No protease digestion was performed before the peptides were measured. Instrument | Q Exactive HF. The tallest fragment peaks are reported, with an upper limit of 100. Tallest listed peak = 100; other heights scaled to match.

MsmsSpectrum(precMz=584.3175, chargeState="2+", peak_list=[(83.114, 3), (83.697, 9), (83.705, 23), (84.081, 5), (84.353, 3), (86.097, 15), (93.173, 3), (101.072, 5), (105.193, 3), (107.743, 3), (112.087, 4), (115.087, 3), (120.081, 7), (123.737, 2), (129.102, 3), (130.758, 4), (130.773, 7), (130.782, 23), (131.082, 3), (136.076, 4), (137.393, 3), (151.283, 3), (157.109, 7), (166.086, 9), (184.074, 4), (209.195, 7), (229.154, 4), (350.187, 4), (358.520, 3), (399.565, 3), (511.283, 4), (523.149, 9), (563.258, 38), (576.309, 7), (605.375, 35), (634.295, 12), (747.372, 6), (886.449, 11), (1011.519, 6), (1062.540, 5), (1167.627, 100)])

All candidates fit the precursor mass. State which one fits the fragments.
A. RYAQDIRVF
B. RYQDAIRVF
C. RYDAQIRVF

(B)

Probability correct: 99%
Annotation:
86.097,immonium L/I
101.072,immonium Q
112.087,immonium R-NH3
120.081,immonium F
136.076,immonium Y
166.086,y1
563.258,b4
605.375,y5
634.295,b5
747.372,b6
886.449,b7-NH3
1011.519,y8
1167.627,precursor